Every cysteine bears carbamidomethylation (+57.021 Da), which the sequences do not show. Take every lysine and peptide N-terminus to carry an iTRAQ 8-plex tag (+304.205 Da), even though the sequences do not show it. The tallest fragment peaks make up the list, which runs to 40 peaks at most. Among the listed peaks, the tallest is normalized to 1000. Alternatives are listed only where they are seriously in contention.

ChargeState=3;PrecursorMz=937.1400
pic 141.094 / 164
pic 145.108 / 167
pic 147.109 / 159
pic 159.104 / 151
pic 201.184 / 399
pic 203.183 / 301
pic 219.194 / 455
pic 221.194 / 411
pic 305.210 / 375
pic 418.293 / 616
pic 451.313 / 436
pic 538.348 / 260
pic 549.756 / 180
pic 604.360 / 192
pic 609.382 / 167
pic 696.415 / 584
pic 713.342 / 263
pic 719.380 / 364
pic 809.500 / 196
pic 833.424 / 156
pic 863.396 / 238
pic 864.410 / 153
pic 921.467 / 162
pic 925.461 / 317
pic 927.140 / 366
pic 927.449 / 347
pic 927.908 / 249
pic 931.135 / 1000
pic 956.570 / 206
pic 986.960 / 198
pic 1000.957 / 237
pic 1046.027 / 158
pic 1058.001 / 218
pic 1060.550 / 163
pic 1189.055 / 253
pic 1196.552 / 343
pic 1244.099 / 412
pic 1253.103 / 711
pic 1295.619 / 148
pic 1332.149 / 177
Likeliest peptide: LGEDNINVVEGNEQFISASK, carrying a calcium ion in place of two protons (+37.947 Da) at an undetermined site
P(correct): 0.90
From protein: Serine protease 1 (PRSS1, P00760)
Organism: Bos taurus
Fragment assignments: 305.210: tag ion; 418.293: b1; 451.313: y1; 538.348: y2; 604.360: b3; 609.382: y3; 696.415: y4; 719.380: b4; 809.500: y5; 833.424: b5; 931.135: precursor-H2O^3+; 956.570: y6; 1046.027: y16^2+; 1060.550: b7; 1196.552: y19^2+

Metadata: The sample was prepared from Phaeodactylum tricornutum. Peptides were produced with trypsin as the protease. Instrument of acquisition: LTQ Orbitrap Velos.